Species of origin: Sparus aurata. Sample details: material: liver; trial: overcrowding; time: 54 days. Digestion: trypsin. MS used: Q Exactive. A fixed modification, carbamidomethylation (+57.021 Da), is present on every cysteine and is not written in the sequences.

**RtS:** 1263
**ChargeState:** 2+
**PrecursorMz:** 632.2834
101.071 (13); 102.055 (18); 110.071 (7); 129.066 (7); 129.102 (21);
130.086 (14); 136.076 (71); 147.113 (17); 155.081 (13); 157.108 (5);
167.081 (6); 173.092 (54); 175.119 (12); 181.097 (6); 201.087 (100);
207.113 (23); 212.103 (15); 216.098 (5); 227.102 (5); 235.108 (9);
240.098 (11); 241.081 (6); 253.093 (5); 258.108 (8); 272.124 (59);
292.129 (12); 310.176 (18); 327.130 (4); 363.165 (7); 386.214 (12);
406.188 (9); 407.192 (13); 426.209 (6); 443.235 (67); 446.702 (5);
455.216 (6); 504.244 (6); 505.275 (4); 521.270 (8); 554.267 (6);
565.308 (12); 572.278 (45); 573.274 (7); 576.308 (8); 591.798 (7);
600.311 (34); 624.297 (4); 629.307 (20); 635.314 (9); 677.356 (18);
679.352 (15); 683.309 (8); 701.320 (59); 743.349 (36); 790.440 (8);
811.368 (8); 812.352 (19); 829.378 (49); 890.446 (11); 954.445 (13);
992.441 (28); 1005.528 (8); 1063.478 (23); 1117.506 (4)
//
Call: AEAYQEEGPNR - 0.99
Modified residues: none | Formula: C52H78N16O21 | Calculated monoisotopic mass: 1262.5527 Da | Mass error: -0.4 ppm | Protein match: Acyl-coenzyme A thioesterase 11 (ACOT11, A0A671XTH7) | Position in protein: 321-331 | Order not fixed by the main ion series: A1-E2, P9-N10
Peak annotations: 175.119 y1+ +R; 386.214 y3+ +PN; 443.235 y4+ +G; 572.278 y5+ +E; 701.320 y6+ +E; 829.378 y7+ +Q; 992.441 y8+ +Y; 1063.478 y9+ +A; 201.087 b2+ +AE; 272.124 b3+ +A; 157.108 y1-H2O+; 426.209 y4-NH3+; 554.267 y5-H2O+; 683.309 y6-H2O+; 811.368 y7-H2O+; 812.352 y7-NH3+; 406.188 y7-H2O++; 173.092 a2+; 155.081 int GP; 207.113 int AY-CO; 212.103 int PN; 235.108 int AY; 240.098 int QE-H2O; 258.108 int QE; 292.129 int YQ; 363.165 int AYQ; 101.071 Imm-Q; 102.055 Imm-E; 136.076 Imm-Y
Likely also present: RPM[Oxidation]IDNPNYK (2+), giving 147.113 y1+; 310.176 y2+; 521.270 y4+; 629.307 b5+; 635.314 y5+; 743.349 b6+; 954.445 b8+; 1117.506 b9+